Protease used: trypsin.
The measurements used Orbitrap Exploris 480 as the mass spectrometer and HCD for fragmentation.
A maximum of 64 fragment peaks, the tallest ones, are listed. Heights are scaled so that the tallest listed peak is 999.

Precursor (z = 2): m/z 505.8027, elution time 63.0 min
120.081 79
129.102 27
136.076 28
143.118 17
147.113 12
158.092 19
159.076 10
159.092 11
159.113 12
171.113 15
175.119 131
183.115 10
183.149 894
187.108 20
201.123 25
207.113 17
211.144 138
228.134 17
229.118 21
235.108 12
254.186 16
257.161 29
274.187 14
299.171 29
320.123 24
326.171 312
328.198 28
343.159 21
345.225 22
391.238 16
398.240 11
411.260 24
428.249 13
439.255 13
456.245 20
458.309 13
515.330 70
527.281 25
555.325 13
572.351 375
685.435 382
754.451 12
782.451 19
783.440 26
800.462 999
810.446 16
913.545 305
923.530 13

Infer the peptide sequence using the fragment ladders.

The uncharged mass of the precursor at m/z 505.8027 (2+) is 1009.591 Da.

We read the y series from the C-terminus, starting from water plus a proton (19.018):
y1 175.119: +156.101 = R
y2 274.187: +99.068 = V
y3 345.225: +71.038 = A
y4 458.309: +113.084 = L/I
y5 515.330: +57.021 = G
y6 572.351: +57.021 = G
y7 685.435: +113.084 = L/I
y8 800.462: +115.027 = D
y9 913.545: +113.083 = L/I
The gap from the last y ion to the whole peptide (MH+) is 97.05, which corresponds to P

b series, N-terminal residue first, counted from a proton (1.007):
b2 211.144: +210.137 = a gap, perhaps L/I + P
b3 326.171: +115.027 = D
b4 439.255: +113.084 = L/I

The peptide assignment is PIDLGGLAVR, for which the calculated mass is 1009.592 Da. Note that the steps do not separate L from I.

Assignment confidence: almost certain, 99%
Fragment annotation:
175.119: y1
274.187: y2
345.225: y3
458.309: y4
515.330: y5
572.351: y6
685.435: y7
800.462: y8
913.545: y9
211.144: b2
326.171: b3
439.255: b4
158.092: y1-NH3
257.161: y2-NH3
328.198: y3-NH3
555.325: y6-NH3
782.451: y8-H2O
783.440: y8-NH3
183.149: a2
411.260: a4
143.118: internal LG-CO
171.113: internal LG
201.123: internal ID-CO
228.134: internal LGG
229.118: internal ID
299.171: internal GGLA
343.159: internal DLGG